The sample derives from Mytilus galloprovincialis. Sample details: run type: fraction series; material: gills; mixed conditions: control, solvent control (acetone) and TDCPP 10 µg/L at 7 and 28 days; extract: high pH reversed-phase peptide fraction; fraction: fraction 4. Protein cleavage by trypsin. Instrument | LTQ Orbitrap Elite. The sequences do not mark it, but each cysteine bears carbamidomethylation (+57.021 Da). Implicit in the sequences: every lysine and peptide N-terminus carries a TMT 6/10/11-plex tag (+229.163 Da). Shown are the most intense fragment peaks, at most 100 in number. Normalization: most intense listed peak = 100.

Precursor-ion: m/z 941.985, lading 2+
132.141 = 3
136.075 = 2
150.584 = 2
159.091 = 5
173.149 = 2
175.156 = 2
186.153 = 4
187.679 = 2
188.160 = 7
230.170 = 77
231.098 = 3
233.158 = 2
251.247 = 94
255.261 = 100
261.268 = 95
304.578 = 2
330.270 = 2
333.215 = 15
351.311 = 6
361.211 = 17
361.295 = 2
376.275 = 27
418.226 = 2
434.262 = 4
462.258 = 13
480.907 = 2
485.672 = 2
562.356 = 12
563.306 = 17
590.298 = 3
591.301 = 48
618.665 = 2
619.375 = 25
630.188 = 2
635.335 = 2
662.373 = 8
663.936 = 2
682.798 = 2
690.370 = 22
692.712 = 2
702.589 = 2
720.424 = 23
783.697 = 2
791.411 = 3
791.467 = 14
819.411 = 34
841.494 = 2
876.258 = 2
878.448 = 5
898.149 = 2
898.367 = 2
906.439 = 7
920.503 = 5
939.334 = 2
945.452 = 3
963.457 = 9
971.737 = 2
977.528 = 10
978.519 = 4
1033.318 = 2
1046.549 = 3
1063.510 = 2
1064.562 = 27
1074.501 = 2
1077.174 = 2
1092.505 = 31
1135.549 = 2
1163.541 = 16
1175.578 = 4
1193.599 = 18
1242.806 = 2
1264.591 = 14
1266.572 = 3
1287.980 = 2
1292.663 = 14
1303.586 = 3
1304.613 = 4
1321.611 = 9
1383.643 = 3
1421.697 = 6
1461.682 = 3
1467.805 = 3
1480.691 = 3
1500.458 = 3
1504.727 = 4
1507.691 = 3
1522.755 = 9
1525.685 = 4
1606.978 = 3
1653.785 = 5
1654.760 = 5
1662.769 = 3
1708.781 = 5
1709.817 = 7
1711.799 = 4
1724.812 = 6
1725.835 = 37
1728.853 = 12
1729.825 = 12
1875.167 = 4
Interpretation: MTEVESGEATGWK (almost certain, 99%)
Cleavages seen: 12 of 12; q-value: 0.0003; Source protein: Uncharacterized protein (MGAL_10B077548, A0A8B6G9E9); Taxon: Mytilus galloprovincialis; Residues the ladder does not order: none
Fragment assignments:
- 230.170: intact tag
- 591.301: b3
- 819.411: b5
- 1092.505: b8
- 1064.562: y8
- 376.275: y1
- 619.375: y3
- 720.424: y4
- 690.370: b4
- 1193.599: y9
- 361.211: b1
- 563.306: a3
- 1163.541: b9
- 333.215: a1
- 1292.663: y10
- 1264.591: b10
- 791.467: y5
- 462.258: b2
- 562.356: y2
- 977.528: y7
- 1522.755: y12
- 963.457: b7
- 1321.611: b11
- 662.373: a4
- 906.439: b6
- 1421.697: y11
- 159.091: imm(W)
- 878.448: a6
- 920.503: y6
- 1175.578: y9-H2O
- 434.262: a2
- 791.411: a5
- 1507.691: b12
- 945.452: b7-H2O
- 231.098: internal TE
- 1046.549: y8-H2O
- 1135.549: a9
- 1074.501: b8-H2O